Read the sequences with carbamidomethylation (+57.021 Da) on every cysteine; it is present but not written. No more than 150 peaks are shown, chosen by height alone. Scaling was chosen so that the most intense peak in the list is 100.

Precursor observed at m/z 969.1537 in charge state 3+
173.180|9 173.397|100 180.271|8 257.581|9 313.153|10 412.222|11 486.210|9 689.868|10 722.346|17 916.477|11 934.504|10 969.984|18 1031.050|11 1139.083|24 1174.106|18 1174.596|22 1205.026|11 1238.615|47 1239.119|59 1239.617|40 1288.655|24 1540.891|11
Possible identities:
- GATTVEADTVEAIDKNVQELVSAM[+15.9949]LER: 0.60
Observed mass: 2904.439 Da
Peak identities:
1239.119  y22++ isotope
1238.615  y22++
1239.617  y22++ 2nd isotope
1174.106  y21++
722.346  y6
412.222  b5-H2O
916.477  y16++
934.504  y8
313.153  b4-H2O

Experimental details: This sample is of Ferrimicrobium acidiphilum DSM 19497 origin. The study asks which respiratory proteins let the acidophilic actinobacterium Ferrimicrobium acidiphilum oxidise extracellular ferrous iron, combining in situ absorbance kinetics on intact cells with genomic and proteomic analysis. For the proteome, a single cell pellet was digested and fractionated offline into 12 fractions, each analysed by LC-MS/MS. Experimental condition: run type: fraction series; strain: DSM 19497; material: cells; fraction: basic reverse phase fraction 10. Protease used: trypsin. Run on Orbitrap Fusion, fragmented with HCD.